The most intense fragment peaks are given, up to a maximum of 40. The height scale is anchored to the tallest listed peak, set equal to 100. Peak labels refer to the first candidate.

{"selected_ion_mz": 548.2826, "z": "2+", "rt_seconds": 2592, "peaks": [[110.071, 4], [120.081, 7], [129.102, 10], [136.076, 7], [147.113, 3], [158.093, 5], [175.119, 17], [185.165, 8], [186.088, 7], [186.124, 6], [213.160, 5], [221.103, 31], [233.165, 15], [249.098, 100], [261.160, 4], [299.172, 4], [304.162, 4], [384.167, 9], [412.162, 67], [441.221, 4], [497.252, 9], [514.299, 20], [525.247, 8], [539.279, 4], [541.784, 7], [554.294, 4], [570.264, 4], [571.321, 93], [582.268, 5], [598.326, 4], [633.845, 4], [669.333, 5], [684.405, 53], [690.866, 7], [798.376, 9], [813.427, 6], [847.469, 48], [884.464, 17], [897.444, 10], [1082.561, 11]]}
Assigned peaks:
y1 +R	175.119
y2 +E	304.162
y4 +PL	514.299
y5 +G	571.321
y6 +L	684.405
y7 +Y	847.469
b2 +[Gln->pyro-Glu]-QH	249.098
b3 +Y	412.162
b4 +L	525.247
b5 +G	582.268
y1-NH3	158.093
y5-NH3	554.294
a2	221.103
a3	384.167
a4	497.252
parent-H2O^2+	539.279
immonium H	110.071
immonium Y	136.076
Possible sequences:
* [Gln->pyro-Glu]-QHYLGPLER: 0.99
Modified residues: cyclisation to pyroglutamate on the N-terminus
Precursor mass error: -0.2 ppm
Explained intensity: 76%
Bonds covered: 6 of 8
From protein: Citrate synthase (cisY, A0AA86DZI5)
Residues the ladder does not order: Q1-H2, P6-L7
Probable co-eluting peptide: LFNAIGKVEVEHER (3+, m/z 547.63): b2 261.160, y3 441.221, y4 570.264, y5 669.333, y6 798.376, y7 897.444, y9 1082.561

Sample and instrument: Species listed for the study: Sulfurospirillum multivorans and Sulfurospirillum cavolei NBRC 109482. Cleavage enzyme: trypsin. Setup: Orbitrap Fusion, HCD.